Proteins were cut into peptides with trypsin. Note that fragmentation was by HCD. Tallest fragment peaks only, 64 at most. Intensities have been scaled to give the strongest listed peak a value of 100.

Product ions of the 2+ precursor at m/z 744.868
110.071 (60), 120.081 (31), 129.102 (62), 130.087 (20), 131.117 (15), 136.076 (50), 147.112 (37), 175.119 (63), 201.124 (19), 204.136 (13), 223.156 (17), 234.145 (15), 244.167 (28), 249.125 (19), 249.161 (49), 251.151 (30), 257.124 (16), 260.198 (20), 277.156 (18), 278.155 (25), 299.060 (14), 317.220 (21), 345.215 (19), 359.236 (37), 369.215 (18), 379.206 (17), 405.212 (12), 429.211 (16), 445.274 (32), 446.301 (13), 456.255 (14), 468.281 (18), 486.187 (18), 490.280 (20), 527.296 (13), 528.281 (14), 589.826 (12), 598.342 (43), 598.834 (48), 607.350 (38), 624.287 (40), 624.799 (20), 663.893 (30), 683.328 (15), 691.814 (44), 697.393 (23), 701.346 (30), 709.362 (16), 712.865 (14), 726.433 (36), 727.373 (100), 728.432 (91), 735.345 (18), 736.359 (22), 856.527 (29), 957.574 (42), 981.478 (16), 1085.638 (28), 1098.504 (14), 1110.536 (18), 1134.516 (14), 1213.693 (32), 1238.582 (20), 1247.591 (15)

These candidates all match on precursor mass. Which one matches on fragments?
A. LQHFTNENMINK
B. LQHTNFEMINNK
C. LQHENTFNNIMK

Chosen: C (LQHENTFNNIMK). Count the b and y ions that match: 5 for A, 5 for B and 8 for C.

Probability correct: 0.99
Peak annotations: Imm-H at 110.071, Imm-F at 120.081, y1-H2O at 129.102, y1-NH3 at 130.087, y1 at 147.112, y2 at 278.155, b3 at 379.206, y10++ at 624.287, parent-NH3++ at 736.359, y8 at 981.478, b9 at 1098.504, y9 at 1110.536, y10 at 1247.591
Looks chimeric with: YIQQTKPLTLER (2+), giving y1 at 175.119, b2 at 277.156, b3 at 405.212, y6 at 728.432, y7 at 856.527, y8 at 957.574, y9 at 1085.638, y10 at 1213.693